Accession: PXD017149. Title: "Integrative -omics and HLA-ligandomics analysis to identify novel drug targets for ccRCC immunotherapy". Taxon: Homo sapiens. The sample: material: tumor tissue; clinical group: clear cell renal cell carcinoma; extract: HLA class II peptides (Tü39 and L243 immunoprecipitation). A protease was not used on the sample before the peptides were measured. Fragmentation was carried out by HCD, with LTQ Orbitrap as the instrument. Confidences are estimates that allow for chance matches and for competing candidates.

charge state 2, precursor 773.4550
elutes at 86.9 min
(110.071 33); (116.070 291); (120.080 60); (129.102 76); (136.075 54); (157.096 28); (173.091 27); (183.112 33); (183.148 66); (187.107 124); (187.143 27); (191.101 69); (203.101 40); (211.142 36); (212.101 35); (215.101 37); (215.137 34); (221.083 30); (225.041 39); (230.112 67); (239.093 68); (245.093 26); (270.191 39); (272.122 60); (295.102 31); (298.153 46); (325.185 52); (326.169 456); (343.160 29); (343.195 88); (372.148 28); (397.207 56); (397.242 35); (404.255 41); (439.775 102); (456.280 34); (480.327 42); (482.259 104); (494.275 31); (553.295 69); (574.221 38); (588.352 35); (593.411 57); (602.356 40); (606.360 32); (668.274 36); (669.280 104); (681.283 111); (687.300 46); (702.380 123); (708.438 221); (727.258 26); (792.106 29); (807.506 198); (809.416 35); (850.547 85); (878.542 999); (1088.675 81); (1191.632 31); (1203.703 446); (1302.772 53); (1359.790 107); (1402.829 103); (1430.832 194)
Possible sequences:
#1 RLPIIDVAPLDVGAP (prob. 99%)
Modifications: none; Elemental formula: C71H120N18O20; Calculated mass: 1544.8926 Da; Matched intensity: 75%; Bond coverage: 11 of 14; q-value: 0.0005; Species: Homo sapiens; Precursor neutral mass: 1544.895 Da; Order not fixed by the main ion series: R1-L2, P3-I4, P9-L10
Fragment annotation:
y1+	116.07
y2+	187.11
y4+	343.20
b2+	270.19
b4+	480.33
b5+	593.41
b6+	708.44
b7+	807.51
b7++	404.26
b8+	878.54
b8++	439.78
b10+	1088.68
b11+	1203.70
b11++	602.36
b12+	1302.77
b13+	1359.79
b14+	1430.83
y4-H2O+	325.19
y6-H2O+	553.30
a8+	850.55
a14+	1402.83
VG-CO internal	129.10
VG internal	157.10
LP-CO internal	183.15
LP internal	211.14
DV internal	215.10
DVG internal	272.12
PLD internal	326.17
DVGA internal	343.16
APLD internal	397.21
PLDVG internal	482.26